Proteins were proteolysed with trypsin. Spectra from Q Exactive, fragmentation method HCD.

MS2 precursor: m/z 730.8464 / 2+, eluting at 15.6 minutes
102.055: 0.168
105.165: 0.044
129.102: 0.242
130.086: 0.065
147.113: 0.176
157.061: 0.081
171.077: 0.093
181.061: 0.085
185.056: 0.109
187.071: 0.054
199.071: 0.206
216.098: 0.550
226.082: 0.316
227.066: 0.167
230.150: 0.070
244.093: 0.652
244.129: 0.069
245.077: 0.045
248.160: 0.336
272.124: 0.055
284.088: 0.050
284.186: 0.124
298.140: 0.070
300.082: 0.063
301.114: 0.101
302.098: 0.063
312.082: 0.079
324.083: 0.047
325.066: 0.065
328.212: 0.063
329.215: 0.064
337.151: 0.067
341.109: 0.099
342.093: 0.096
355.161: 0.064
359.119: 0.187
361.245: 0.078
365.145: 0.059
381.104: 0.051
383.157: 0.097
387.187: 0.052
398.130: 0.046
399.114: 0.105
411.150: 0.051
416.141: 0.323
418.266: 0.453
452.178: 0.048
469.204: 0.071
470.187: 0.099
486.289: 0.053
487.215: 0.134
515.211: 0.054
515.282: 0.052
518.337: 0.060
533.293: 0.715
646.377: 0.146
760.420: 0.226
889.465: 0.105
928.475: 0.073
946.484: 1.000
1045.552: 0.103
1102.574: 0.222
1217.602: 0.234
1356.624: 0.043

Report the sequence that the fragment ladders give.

With a charge of 2+, the precursor at m/z 730.8464 amounts to 1459.678 Da as a neutral molecule.

y series (read from the C-terminus; start 19.018, water plus a proton):
y1 147.113: +128.095 = K
y2 248.160: +101.047 = T
y3 361.245: +113.085 = L/I
y4 418.266: +57.021 = G
y5 533.293: +115.027 = perhaps D
y6 646.377: +113.084 = L/I
y7 760.420: +114.043 = N
y8 889.465: +129.045 = E
y9 946.484: +57.019 = G
y10 1045.552: +99.068 = V
y11 1102.574: +57.022 = G
y12 1217.602: +115.028 = D
From the final y ion to the full peptide (MH+): 243.08 = a gap that may be D + Q, or E + N, or G + W (this step gives no order)

We read the b series from the N-terminus, starting from a proton (1.007):
b2 244.093: +243.086 = a gap that may be D + Q, or E + N, or G + W (this step gives no order)
b3 359.119: +115.026 = D
b4 416.141: +57.022 = G
b5 515.211: +99.070 = V

What the steps support is <gap 243.086>DGVGENL<gap 115.027>GLTK; they leave the rest open. L is written for L/I.

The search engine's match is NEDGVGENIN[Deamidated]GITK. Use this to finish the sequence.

NE weighs 243.086, for the gap of 243.086.
N[Deamidated] weighs 115.027, for the gap of 115.027.
Its calculated mass is 1459.679 Da, and the precursor gives 1459.678.

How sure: almost certain
Peaks accounted for:
imm E: 102.055
y1-H2O: 129.102
y1-NH3: 130.086
y1: 147.113
internal GE: 187.071
a2: 216.098
b2-H2O: 226.082
b2-NH3: 227.066
y2-H2O: 230.150
b2: 244.093
internal ED: 245.077
y2: 248.160
internal DGV: 272.124
internal EDG-H2O: 284.088
internal GEN: 301.114
internal EDG: 302.098
b3-H2O: 341.109
b3-NH3: 342.093
b3: 359.119
y3: 361.245
internal N[Deamidated]GIT: 387.187
b4-H2O: 398.130
b4-NH3: 399.114
b4: 416.141
y4: 418.266
a5: 487.215
b5: 515.211
y5-H2O: 515.282
y5: 533.293
y6: 646.377
y7: 760.420
y8: 889.465
y9-H2O: 928.475
y9: 946.484
y10: 1045.552
y11: 1102.574
y12: 1217.602